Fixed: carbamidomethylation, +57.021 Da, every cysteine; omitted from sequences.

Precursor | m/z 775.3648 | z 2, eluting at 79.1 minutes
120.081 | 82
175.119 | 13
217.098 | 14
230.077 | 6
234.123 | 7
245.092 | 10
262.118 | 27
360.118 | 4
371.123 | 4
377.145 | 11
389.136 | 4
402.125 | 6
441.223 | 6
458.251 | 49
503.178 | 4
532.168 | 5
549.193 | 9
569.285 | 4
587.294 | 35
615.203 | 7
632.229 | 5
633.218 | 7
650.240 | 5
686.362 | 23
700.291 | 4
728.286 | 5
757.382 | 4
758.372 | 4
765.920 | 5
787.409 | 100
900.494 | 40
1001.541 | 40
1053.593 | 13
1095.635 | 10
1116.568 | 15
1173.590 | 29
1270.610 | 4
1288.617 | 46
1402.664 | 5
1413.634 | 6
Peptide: FNDGDTITVEPWR, very high
Elemental formula: C69H100N18O23 | Neutral mass: 1548.715 Da | Residues the ladder does not order: P11-W12
Fragment annotation:
120.081 | 82 [Imm-F]
175.119 | 13 [y1]
217.098 | 14 [?]
230.077 | 6 [internal ND]
234.123 | 7 [a2]
245.092 | 10 [b2-NH3]
262.118 | 27 [b2]
360.118 | 4 [b3-NH3]
371.123 | 4 [?]
377.145 | 11 [b3]
389.136 | 4 [?]
402.125 | 6 [internal NDGD]
441.223 | 6 [y3-NH3]
458.251 | 49 [y3]
503.178 | 4 [?]
532.168 | 5 [b5-NH3]
549.193 | 9 [b5]
569.285 | 4 [y4-H2O]
587.294 | 35 [y4]
615.203 | 7 [?]
632.229 | 5 [b6-H2O]
633.218 | 7 [b6-NH3]
650.240 | 5 [b6]
686.362 | 23 [y5]
700.291 | 4 [?]
728.286 | 5 [?]
757.382 | 4 [?]
758.372 | 4 [?]
765.920 | 5 [?]
787.409 | 100 [y6]
900.494 | 40 [y7]
1001.541 | 40 [y8]
1053.593 | 13 [?]
1095.635 | 10 [?]
1116.568 | 15 [y9]
1173.590 | 29 [y10]
1270.610 | 4 [y11-H2O]
1288.617 | 46 [y11]
1402.664 | 5 [y12]
1413.634 | 6 [?]

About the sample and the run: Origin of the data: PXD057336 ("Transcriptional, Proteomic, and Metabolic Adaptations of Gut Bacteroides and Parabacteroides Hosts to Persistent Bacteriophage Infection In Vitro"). Protein digestion was performed with trypsin. Fragmentation: HCD; instrument: Orbitrap Exploris 480.